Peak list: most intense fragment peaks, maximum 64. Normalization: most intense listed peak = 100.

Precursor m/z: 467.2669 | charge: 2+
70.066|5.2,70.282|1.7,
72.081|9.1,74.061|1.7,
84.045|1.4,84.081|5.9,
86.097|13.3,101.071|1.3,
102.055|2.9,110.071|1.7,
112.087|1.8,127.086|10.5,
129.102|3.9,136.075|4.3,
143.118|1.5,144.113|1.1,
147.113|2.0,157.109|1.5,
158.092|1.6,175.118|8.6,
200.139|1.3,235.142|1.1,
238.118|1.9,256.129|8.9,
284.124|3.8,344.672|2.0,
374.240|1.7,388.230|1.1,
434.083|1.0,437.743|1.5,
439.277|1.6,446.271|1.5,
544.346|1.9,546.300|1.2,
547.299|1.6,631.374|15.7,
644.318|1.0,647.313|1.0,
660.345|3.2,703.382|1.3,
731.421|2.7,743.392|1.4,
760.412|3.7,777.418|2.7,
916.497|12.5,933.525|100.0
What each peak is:
175.118  y1
388.230  y3
777.418  y6
546.300  b4
660.345  b5
157.109  y1-H2O
158.092  y1-NH3
933.525  precursor
72.081  Imm-V
84.045  Imm-E-H2O
86.097  Imm-L/I
102.055  Imm-E
112.087  Imm-R-NH3
ID: RFLENVR [moderate, 75%] / RLFGDAVR [very weak, 10%]
Precursor neutral mass: 932.519 Da

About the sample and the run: Biological source: Pseudomonas aeruginosa BWHPSA046. Peptides were produced with trypsin as the protease. Recorded on Q Exactive Plus. Charge deconvolution was applied to those fragments whose charge was readable.